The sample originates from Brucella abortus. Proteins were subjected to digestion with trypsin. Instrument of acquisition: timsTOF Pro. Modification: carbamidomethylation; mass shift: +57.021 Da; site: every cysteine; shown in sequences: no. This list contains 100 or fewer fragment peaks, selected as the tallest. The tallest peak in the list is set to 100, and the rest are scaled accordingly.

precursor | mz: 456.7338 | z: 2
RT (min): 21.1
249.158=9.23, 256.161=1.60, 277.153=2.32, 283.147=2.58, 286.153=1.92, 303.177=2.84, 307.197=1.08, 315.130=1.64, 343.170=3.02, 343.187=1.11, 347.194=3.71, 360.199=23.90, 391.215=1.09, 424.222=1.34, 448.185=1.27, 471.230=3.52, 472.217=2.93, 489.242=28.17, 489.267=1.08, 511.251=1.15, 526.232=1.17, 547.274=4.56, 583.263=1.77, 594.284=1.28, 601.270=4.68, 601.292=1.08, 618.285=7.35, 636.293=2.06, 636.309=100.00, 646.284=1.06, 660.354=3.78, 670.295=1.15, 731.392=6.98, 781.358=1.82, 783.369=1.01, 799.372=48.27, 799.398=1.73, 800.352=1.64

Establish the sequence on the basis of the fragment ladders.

Neutral mass 911.453 Da (precursor m/z 456.7338, 2+).

y ladder (C-terminus first), start = water + proton (19.018):
y(n) 303.177: +284.159 = a gap that could be Q + R
y(n) 360.199: +57.022 = G
y(n) 489.242: +129.043 = E
y(n) 636.309: +147.067 = F
y(n) 799.372: +163.063 = Y
Difference between MH+ and the last y ion: 113.09 = L/I

Here is the b series, read from the N-terminus and starting from a proton (1.007):
b2 277.153: +276.146 = a gap that could be L/I + Y
b3 424.222: +147.069 = F

Result: LYFEG(284.159 Da), incomplete where a mass is shown. Any L could be I.

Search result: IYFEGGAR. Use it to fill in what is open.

- GAR: calculated 284.160, observed 284.159
The peptide's calculated mass is 911.450 Da.

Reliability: 99%
Fragment matches: 249.158 is a2, 277.153 is b2, 286.153 is y3-NH3, 303.177 is y3, 315.130 is int(EGGA), 343.170 is y4-NH3, 360.199 is y4, 424.222 is b3, 471.230 is y5-H2O, 472.217 is y5-NH3, 489.242 is y5, 636.309 is y6, 781.358 is y7-H2O, 799.372 is y7